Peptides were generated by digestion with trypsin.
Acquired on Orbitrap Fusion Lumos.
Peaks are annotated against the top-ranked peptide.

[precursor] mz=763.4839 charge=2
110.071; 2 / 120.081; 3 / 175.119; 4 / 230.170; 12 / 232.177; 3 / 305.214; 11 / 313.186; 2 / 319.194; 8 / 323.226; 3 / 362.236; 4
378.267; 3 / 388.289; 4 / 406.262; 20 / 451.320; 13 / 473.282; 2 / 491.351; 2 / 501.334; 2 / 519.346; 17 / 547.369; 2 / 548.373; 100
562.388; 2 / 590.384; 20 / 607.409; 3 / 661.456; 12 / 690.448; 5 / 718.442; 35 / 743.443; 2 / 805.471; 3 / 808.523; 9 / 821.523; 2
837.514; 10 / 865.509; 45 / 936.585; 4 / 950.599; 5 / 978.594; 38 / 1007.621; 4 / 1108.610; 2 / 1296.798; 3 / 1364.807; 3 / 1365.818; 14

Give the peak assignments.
[(120.08, "Imm-F"), (305.21, "tag ion"), (313.19, "internal-LAQ"), (378.27, "a1"), (406.26, "b1"), (451.32, "y1"), (491.35, "a2"), (501.33, "b2-H2O"), (519.35, "b2"), (548.37, "y2"), (562.39, "a3"), (590.38, "b3"), (661.46, "y3"), (690.45, "a4"), (718.44, "b4"), (808.52, "y4"), (837.51, "a5"), (865.51, "b5"), (936.59, "y5"), (950.60, "a6"), (978.59, "b6"), (1007.62, "y6")]

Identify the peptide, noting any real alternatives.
{"(+304.21)-TLAQFLPK(+304.21)": "99%"}

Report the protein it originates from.
Adhesion G protein-coupled receptor E5 (Adgre5, Q9Z0M6), residues 338 to 345.